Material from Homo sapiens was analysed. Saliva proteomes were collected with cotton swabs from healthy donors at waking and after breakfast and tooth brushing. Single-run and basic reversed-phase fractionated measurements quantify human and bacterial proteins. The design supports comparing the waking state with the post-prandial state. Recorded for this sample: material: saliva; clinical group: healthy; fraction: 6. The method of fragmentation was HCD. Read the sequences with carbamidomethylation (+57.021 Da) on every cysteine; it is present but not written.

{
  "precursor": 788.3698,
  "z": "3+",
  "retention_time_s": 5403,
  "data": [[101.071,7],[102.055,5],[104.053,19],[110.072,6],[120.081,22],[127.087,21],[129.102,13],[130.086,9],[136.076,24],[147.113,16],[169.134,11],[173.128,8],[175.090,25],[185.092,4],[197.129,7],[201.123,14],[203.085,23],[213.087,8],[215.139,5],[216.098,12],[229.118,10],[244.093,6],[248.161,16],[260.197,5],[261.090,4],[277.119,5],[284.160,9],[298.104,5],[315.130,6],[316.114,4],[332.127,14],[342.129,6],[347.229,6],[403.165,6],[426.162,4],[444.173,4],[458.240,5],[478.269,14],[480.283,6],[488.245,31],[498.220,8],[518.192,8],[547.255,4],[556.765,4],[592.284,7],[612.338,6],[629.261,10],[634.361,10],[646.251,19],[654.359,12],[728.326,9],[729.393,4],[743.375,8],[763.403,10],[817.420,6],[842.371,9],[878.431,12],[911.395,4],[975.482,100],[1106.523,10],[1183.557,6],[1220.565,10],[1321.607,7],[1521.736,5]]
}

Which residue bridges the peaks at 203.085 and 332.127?
The spacing comes out at 129.042. That corresponds to glutamate (E), residue mass 129.043.

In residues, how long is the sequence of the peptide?
Residues: 22.

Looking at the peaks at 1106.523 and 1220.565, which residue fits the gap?
The gap amounts to 114.042; the matching residue is asparagine (N) at residue mass 114.043.

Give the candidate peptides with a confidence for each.
- AMEADQPVSLTNMPDEGVMVTK - near certain

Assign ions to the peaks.
imm. Q 101.07; imm. E 102.06; imm. M 104.05; y1-H2O 129.10; y1-NH3 130.09; y1 147.11; internal-PV-CO 169.13; internal-SL-CO 173.13; a2 175.09; internal-PD-CO 185.09; internal-PV 197.13; internal-SL 201.12; b2 203.09; internal-PD 213.09; internal-LT 215.14; internal-TN 216.10; internal-DQ 244.09; y2 248.16; internal-ME 261.09; internal-PVS 284.16; internal-EAD-H2O 298.10; internal-ADQ 315.13; internal-EAD 316.11; b3 332.13; internal-PDE 342.13; y3 347.23; b4 403.17; internal-EADQ 444.17; y4 478.27; y9++ 488.25; internal-PDEGV 498.22; b5 518.19; internal-PVSLTN 612.34; internal-PDEGVM 629.26; y6 634.36; b6 646.25; y7 763.40; b8 842.37; y8 878.43; b9-H2O 911.40; y9 975.48; y10 1106.52; y11 1220.57; y12 1321.61; y14 1521.74

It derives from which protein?
Interleukin-1 receptor antagonist protein (IL1RN, P18510), residues 149 to 170.

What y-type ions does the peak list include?
y1, y2, y3, y4, y6, y7, y8, y9, y10, y11, y12 and y14.